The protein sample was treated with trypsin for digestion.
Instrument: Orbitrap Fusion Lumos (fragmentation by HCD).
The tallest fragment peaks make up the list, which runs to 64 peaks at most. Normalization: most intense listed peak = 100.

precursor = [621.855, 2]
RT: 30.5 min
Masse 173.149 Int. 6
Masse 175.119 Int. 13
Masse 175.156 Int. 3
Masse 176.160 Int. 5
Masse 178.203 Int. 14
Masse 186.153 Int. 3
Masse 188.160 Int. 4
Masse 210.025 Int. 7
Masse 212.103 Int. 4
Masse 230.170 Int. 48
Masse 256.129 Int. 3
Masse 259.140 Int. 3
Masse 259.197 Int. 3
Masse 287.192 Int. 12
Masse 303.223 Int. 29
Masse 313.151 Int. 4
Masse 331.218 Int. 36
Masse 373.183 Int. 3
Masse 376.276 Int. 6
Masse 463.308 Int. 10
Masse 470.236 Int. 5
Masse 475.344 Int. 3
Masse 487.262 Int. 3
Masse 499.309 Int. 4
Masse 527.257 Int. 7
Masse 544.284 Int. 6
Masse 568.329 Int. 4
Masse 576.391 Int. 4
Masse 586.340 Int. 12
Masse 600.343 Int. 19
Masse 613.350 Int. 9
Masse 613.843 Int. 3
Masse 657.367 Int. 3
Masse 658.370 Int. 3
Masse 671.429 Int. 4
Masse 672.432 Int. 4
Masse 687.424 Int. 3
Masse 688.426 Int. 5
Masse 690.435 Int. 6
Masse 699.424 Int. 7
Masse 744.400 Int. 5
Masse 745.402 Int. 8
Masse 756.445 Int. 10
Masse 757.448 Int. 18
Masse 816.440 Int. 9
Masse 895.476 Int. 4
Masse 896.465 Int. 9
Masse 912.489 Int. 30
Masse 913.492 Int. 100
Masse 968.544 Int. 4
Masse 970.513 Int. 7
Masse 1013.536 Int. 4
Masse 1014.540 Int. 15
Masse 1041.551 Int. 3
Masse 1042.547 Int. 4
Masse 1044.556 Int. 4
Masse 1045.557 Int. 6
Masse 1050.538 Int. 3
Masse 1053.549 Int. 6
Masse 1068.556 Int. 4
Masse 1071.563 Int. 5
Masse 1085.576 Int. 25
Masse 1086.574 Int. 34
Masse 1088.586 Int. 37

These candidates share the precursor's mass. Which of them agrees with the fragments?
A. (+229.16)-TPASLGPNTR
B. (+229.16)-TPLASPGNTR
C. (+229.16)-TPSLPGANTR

The peptide is (+229.16)-TPASLGPNTR (A). Matched ions (b and y): 11 for A, 5 for B and 3 for C.

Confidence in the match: high, 99%
Ion assignments:
  230.170 whole tag
  331.218 b_1
  912.489 y_9
  303.223 a_1
  175.119 y_1
  586.340 b_4
  756.445 b_6
  527.257 y_5-NH3
  699.424 b_5
  544.284 y_5
  470.236 y_4-NH3
  744.400 y_7
  568.329 b_4-H2O
  313.151 PNT internal
  671.429 a_5
  499.309 b_3
  373.183 y_3-NH3
  256.129 PAS internal
  259.140 y_2-NH3
  657.367 y_6
  487.262 y_4